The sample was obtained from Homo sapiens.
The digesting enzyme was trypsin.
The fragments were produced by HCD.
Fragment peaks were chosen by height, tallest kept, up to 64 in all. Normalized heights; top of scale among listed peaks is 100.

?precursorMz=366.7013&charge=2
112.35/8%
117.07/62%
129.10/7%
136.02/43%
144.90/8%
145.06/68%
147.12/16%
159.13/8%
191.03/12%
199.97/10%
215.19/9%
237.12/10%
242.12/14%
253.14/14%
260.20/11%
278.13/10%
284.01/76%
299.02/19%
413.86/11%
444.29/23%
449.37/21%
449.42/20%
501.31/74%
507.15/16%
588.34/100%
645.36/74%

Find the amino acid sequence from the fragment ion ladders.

The precursor, m/z 366.7013 with charge state 2+, has neutral mass 731.388 Da.

y series (read from the C-terminus; start 19.018, water plus a proton):
y1 147.12: +128.10 = K
y2 260.20: +113.08 = L/I
y4 444.29: +184.09 = a gap (could be P + S, in either order)
y5 501.31: +57.02 = G
y6 588.34: +87.03 = S
y7 645.36: +57.02 = G
How far from the last y ion to MH+? 87.04 = S

The steps fix SGSG{184.09}LK, where a mass stands for residues that they leave open. I and L are not distinguished.

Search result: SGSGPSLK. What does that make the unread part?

PS accounts for the 184.09 gap (calc. 184.085).
Peptide mass: 731.381 Da (calculated).

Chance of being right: 99%
Labelled peaks: a2 (117.07), y1-H2O (129.10), b2 (145.06), y1 (147.12), internal-SGP (242.12), y2 (260.20), y4 (444.29), y5 (501.31), y6 (588.34), y7 (645.36)